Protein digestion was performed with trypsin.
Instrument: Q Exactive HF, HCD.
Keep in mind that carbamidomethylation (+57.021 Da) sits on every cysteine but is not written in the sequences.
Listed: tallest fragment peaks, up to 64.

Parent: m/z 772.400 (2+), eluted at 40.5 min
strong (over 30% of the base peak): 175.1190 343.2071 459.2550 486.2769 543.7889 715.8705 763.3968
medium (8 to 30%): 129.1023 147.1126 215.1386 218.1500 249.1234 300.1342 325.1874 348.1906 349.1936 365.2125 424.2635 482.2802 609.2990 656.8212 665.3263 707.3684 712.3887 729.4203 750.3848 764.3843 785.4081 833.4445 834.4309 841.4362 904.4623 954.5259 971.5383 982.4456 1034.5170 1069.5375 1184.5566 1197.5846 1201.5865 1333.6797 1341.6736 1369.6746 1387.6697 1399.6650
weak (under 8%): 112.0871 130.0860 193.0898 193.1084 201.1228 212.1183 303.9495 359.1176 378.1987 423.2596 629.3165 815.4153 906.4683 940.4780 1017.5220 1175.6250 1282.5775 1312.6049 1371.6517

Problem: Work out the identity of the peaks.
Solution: 486.2769 [y8^2]; 543.7889 [y9^2]; 763.3968 [parent-H2O^2]; 343.2071 [y3]; 175.1190 [y1]; 841.4362 [y7-NH3]; 729.4203 [y6]; 1201.5865 [b10]; 1069.5375 [y9-NH3]; 712.3887 [y6-NH3]; 1184.5566 [b10-NH3]; 482.2802 [y4-NH3]; 365.2125 [y6^2]; 1369.6746 [b12]; 971.5383 [y8]; 656.8212 [y11-NH3^2]; 424.2635 [internal-VRPA]; 665.3263 [y11^2]; 325.1874 [b3-H2O]; 215.1386 [b2]; 1341.6736 [a12]; 954.5259 [y8-NH3]; 112.0871 [imm(R-NH3)]; 359.1176 [internal-QDD]

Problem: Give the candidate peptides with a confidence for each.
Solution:
1. LTQDDLEMVRPAR (confident)

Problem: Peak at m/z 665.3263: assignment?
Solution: m/z 665.3263 represents y11^2, namely the last 11 residues (QDDLEMVRPAR), charge 2+.

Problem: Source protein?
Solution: Titin (Ttn, A2ASS6), residues 33844 to 33856.

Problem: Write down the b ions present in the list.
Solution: b2, b10 and b12.

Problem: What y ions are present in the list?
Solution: y1, y3, y6, y8, y9 and y11.